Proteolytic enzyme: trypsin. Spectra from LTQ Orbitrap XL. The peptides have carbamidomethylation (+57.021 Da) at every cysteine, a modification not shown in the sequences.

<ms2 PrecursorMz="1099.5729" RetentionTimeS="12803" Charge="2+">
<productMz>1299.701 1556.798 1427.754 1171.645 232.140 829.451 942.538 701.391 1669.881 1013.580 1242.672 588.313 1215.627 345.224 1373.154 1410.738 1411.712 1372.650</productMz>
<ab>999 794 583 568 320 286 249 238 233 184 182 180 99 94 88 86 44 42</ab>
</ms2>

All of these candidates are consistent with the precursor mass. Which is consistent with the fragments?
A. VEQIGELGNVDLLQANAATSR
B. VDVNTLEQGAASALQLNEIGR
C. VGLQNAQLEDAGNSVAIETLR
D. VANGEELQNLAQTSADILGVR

Choose B, VDVNTLEQGAASALQLNEIGR. Match counts for b and y ions: 0 for A, 13 for B, 0 for C and 0 for D.

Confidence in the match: very high, 99%
Interpreted peaks:
m/z 232.140: y2
m/z 345.224: y3
m/z 588.313: y5
m/z 701.391: y6
m/z 829.451: y7
m/z 942.538: y8
m/z 1013.580: y9
m/z 1171.645: y11
m/z 1242.672: y12
m/z 1299.701: y13
m/z 1427.754: y14
m/z 1556.798: y15
m/z 1669.881: y16
m/z 1410.738: y14-17